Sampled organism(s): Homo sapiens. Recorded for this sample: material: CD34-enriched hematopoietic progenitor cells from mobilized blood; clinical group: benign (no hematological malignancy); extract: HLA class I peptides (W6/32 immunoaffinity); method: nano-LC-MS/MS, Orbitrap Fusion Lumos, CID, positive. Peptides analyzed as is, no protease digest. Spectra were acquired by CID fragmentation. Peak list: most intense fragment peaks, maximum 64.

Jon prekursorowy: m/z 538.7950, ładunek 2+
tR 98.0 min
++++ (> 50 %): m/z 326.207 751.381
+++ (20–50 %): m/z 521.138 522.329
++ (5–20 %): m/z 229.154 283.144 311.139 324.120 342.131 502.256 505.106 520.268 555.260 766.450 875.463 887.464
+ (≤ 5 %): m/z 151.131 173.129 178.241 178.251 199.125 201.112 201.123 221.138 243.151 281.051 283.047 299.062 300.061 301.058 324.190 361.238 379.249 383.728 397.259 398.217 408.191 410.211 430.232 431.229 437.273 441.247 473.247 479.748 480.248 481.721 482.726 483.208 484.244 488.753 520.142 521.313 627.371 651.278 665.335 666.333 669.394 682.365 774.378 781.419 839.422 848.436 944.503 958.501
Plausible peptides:
1. FYPFPVPPL | 99%
Modified residues: none; Error: +1.1 ppm; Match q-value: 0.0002; Species: Homo sapiens; Neutral mass: 1075.575 Da; Residues the ladder does not order: F1-Y2, P5-V6, P8-L9
Matched peaks:
751.381  b6
326.207  y3
522.329  y5
766.450  y7
555.260  b4
283.144  a2
229.154  y2
311.139  b2
848.436  b7
441.247  PFPV internal
408.191  b3
669.394  y6